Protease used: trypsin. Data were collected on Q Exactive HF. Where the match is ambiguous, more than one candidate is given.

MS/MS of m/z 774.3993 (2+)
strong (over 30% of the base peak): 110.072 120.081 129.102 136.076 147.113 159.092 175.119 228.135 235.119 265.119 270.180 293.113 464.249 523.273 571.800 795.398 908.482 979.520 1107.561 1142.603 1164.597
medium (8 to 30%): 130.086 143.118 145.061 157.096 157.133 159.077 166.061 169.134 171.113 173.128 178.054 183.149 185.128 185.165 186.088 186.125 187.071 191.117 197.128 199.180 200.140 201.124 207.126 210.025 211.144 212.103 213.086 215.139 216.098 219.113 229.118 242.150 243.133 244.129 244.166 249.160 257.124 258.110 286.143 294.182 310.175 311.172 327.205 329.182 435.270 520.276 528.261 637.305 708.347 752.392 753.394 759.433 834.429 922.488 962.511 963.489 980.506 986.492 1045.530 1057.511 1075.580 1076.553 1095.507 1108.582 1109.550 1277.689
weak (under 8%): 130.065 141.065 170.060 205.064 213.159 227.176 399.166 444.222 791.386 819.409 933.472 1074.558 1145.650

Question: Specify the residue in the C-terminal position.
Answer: Arginine, i.e. R.

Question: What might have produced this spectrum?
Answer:
1. YEIPHISTGDIFR: 99%

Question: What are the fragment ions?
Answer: immonium H 110.072, immonium F 120.081, immonium Y 136.076, y1 175.119, a2 265.119, b2 293.113, y3 435.270, y9++ 523.273, y10++ 571.800, b6 753.394, y7 795.398, y8 908.482, y9 1045.530, b10-H2O 1095.507, y10 1142.603